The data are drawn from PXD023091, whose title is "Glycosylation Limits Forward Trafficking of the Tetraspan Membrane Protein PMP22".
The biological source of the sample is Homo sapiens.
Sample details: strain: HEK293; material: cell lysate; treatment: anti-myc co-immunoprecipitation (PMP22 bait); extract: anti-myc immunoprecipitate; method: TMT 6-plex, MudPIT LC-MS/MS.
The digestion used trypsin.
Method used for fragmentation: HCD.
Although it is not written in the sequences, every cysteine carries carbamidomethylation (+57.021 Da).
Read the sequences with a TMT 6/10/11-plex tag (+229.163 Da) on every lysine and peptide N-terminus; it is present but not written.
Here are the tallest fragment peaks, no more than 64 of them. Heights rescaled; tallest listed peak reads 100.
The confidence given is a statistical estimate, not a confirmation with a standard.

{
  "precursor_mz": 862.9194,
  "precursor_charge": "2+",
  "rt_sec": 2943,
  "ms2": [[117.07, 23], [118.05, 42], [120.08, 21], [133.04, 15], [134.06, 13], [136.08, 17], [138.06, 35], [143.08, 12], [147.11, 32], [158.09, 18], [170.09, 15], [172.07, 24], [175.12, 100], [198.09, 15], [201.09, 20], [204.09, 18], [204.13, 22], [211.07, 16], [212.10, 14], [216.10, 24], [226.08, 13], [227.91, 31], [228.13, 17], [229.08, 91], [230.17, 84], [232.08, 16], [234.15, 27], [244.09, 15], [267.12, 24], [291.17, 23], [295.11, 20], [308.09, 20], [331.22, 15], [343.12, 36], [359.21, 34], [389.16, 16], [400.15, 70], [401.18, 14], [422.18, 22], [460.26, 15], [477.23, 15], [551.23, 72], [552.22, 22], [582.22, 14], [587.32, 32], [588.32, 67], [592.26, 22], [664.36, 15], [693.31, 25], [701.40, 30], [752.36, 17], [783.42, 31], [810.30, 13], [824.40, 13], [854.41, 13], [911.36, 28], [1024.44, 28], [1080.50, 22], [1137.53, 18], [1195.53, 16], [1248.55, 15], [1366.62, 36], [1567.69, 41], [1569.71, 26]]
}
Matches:
1) ETQIITGSDESCR [confident, 99%]
Mods: only the fixed ones; Theoretical neutral mass: 1723.8250 Da; Share of listed intensity explained: 36%; Cleavages seen: 9 of 12; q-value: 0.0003; Neutral mass: 1723.824 Da; Residues the ladder does not order: G7-D9, S11-C12
Peaks accounted for: 133.04 immonium C(cam); 158.09 y1-NH3; 175.12 y1; 230.17 tag ion; 331.22 a1; 359.21 b1; 422.18 y3; 460.26 b2; 551.23 y4; 588.32 b3; 701.40 b4; 810.30 y7; 854.41 parent-NH3(2+); 911.36 y8; 1024.44 y9; 1137.53 y10; 1248.55 y11-NH3; 1366.62 y12